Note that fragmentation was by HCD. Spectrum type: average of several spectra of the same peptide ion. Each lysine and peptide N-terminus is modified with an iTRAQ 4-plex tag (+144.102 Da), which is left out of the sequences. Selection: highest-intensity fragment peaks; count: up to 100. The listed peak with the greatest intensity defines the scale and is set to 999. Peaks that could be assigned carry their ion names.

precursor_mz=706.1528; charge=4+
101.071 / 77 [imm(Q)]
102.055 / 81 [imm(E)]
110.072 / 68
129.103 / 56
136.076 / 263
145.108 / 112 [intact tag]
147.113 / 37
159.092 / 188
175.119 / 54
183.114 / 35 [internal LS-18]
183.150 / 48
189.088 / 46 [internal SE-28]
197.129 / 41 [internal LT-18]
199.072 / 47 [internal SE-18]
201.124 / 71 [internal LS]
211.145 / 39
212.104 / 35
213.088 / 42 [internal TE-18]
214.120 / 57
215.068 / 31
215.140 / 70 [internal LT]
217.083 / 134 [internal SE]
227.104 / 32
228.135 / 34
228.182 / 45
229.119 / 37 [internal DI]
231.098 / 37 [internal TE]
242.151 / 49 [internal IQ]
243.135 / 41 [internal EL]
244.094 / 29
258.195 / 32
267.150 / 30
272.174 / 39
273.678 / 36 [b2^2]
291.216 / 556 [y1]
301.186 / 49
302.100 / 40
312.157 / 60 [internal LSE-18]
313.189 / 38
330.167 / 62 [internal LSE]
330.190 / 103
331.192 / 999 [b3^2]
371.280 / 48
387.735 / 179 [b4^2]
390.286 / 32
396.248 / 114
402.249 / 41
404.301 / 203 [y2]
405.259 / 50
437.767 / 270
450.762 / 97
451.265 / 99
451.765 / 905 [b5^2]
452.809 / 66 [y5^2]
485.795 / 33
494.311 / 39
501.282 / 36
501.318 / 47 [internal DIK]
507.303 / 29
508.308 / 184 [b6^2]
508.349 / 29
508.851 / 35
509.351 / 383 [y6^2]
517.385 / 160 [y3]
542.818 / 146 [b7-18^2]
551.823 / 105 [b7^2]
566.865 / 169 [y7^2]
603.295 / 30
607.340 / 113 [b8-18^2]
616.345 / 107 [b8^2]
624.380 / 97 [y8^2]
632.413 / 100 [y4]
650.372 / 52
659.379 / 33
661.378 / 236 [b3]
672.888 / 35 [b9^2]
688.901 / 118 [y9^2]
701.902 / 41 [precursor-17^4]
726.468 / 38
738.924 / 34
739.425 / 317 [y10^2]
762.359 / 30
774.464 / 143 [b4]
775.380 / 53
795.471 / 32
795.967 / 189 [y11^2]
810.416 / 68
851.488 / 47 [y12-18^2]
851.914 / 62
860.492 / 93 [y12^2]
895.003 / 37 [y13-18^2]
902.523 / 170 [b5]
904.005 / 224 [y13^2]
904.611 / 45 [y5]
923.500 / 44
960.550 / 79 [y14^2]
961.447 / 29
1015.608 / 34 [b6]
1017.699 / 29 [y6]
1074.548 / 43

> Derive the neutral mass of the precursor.
Result 2820.582 Da; calc: (m/z − 1.00728) × 4.

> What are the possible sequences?
KEDIQLSELTEDDIKDILK
Match confidence: 99%

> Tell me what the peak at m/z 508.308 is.
Identity of m/z 508.308: b6^2 - the first 6 residues (KEDIQL), charge 2+.

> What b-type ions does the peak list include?
b2, b3, b4, b5, b6, b7, b8 and b9.